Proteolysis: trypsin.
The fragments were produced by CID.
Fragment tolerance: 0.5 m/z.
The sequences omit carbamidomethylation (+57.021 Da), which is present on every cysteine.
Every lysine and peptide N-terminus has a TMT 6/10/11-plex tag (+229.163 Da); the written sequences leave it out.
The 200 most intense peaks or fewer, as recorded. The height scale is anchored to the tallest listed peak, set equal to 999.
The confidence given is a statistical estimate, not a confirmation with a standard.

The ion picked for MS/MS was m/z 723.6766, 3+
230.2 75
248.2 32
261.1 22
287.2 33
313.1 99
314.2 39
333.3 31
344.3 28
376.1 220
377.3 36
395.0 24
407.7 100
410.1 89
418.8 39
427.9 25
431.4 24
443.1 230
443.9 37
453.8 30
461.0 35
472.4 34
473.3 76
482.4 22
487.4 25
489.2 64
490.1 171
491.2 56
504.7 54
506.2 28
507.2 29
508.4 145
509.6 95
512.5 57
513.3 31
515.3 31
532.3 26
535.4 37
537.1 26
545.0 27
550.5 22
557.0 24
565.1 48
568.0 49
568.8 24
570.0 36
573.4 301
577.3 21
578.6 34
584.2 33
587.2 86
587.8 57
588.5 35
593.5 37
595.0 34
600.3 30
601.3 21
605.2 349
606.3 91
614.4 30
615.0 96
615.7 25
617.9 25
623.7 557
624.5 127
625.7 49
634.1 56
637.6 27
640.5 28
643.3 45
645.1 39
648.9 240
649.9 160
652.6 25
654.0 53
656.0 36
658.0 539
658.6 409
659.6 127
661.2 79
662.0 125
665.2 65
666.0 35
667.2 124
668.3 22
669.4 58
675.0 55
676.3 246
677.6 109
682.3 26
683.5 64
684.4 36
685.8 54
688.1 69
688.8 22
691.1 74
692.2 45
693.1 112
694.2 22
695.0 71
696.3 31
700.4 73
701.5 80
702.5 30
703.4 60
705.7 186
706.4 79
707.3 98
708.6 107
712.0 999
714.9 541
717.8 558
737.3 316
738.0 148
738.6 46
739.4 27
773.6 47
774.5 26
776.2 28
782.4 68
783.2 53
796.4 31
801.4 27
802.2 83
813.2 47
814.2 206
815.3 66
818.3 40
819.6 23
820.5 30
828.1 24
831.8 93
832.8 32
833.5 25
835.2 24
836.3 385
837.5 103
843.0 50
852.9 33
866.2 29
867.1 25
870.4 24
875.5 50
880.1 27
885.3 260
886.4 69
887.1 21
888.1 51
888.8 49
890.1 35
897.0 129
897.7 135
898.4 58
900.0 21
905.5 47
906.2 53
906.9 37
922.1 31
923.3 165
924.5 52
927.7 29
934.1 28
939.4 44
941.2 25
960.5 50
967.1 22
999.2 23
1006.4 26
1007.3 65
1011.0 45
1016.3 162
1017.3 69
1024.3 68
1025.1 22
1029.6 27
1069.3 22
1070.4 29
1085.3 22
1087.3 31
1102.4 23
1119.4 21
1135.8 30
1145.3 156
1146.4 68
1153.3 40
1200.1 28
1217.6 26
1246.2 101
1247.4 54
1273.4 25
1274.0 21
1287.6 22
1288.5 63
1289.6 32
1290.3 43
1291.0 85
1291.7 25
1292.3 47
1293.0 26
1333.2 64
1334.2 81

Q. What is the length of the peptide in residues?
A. 16 residues.

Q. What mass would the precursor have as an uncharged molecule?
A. M = (m/z − 1.00728) × 3 = 2168.008 Da.

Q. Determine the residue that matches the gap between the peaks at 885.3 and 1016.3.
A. Spacing 131.0 -> methionine (M), residue mass 131.0.

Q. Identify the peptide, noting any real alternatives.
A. {"GPGCNVAMETSCADNK": "99%"}

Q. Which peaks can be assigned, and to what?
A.
ion	m/z
y1	376.1
y2	490.1
y3	605.2
y4	676.3
y5	836.3
y6	923.3
y7	1024.3
b6	814.2
b6^2+	407.7
b7	885.3
b7^2+	443.1
b8	1016.3
b9	1145.3
b9^2+	573.4
b10^2+	623.7
b11^2+	667.2
b15^2+	897.7
y3-H2O	587.2
b11-H2O^2+	658.0
p-H2O^3+	717.8
y1 isotope	377.3
y2 isotope	491.2
y3 isotope	606.3
b6 isotope	815.3
y5 isotope	837.5
b7 isotope	886.4
b8 isotope	1017.3
b9 isotope	1146.4